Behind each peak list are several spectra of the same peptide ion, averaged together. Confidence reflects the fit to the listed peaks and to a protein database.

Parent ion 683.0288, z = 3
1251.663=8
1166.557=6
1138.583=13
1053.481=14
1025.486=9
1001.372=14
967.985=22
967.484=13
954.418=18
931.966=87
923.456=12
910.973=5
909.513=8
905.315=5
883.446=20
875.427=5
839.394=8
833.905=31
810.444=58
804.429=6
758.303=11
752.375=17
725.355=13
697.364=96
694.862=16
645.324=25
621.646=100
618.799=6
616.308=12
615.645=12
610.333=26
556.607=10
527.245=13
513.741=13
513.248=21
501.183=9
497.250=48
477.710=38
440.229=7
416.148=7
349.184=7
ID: IAPVYDHLNDVLSLGQHR (very strong, 99%)
Modified residues: none
Theoretical neutral mass: 2046.0647 Da
Bond coverage: 14 of 17
Order taken from the database: N9-D10, Q16-R18
Peak assignments: 349.184 is y6^2, 416.148 is int(YDH), 440.229 is y3, 497.250 is y4, 610.333 is y5, 621.646 is y16^3, 645.324 is y17^3, 694.862 is y12^2, 697.364 is y6, 725.355 is int(PVYDHL), 752.375 is y13^2, 810.444 is y7, 833.905 is y14^2, 883.446 is y15^2, 909.513 is y8, 923.456 is y16-17^2, 931.966 is y16^2, 967.484 is y17^2, 967.985 is y17^2 isotope, 1138.583 is y10, 1251.663 is y11

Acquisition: Sample species: Zea mays. Fragmentation method: CID.